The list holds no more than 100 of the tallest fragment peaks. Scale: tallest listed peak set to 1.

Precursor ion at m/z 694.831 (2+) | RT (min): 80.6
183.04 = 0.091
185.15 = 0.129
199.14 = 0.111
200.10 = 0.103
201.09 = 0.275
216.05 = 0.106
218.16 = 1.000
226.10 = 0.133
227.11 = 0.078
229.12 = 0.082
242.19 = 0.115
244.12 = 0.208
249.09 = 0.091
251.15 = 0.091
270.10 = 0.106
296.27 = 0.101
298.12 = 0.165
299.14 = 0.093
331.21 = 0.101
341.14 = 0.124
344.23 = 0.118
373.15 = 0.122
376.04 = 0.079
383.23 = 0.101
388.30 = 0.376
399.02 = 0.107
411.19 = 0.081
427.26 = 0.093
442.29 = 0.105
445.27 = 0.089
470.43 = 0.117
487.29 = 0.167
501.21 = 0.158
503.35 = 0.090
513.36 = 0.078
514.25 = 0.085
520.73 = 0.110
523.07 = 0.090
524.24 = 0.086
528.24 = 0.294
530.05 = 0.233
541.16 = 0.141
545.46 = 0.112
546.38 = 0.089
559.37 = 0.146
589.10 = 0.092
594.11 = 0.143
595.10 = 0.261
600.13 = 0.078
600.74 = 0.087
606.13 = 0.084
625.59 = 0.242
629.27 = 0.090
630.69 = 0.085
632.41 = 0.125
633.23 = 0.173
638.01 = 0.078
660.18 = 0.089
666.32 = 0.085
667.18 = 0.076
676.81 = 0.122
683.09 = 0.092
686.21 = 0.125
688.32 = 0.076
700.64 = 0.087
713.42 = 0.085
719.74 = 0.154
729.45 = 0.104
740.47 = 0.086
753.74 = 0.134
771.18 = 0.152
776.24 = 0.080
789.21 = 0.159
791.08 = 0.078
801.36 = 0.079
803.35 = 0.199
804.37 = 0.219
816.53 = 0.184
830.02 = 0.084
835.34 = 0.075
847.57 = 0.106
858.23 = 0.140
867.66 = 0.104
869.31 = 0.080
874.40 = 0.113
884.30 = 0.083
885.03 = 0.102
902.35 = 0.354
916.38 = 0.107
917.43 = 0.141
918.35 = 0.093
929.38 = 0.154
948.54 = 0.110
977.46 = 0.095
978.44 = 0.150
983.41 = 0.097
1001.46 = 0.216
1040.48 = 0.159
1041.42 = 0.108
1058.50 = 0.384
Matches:
#1 NEEDATELVGLAQ: secure
Modifications: none | Calculated monoisotopic mass: 1387.6467 Da | Share of listed intensity explained: 31% | Bond coverage: 8 of 12 | Observed mass: 1387.647 Da | Termini: one end was not made by the enzyme | Order not shown by the fragments: N1-E2, D4-A5, E7-L8, A12-Q13
Labelled peaks: 201.09 [y2-17] | 216.05 [a2] | 218.16 [y2] | 226.10 [b2-18] | 244.12 [b2] | 331.21 [y3] | 373.15 [b3] | 388.30 [y4] | 487.29 [y5] | 541.16 [b5-18] | 559.37 [b5] | 660.18 [b6] | 729.45 [y7] | 902.35 [b8] | 983.41 [b9-18] | 1001.46 [b9] | 1040.48 [b10-18] | 1058.50 [b10]

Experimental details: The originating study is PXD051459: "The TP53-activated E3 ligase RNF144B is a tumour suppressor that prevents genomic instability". Sample species: Mus musculus. Conditions of this sample: material: oncogene-expressing (E1A, HRas G12V) mouse embryonic fibroblasts; genotype: Rnf144b knockdown (shRNA); medium: DMEM with 10% FBS. Proteolysis: trypsin. Instrument: Orbitrap Eclipse, HCD. The fragment scans are low resolution (about ±0.5 m/z).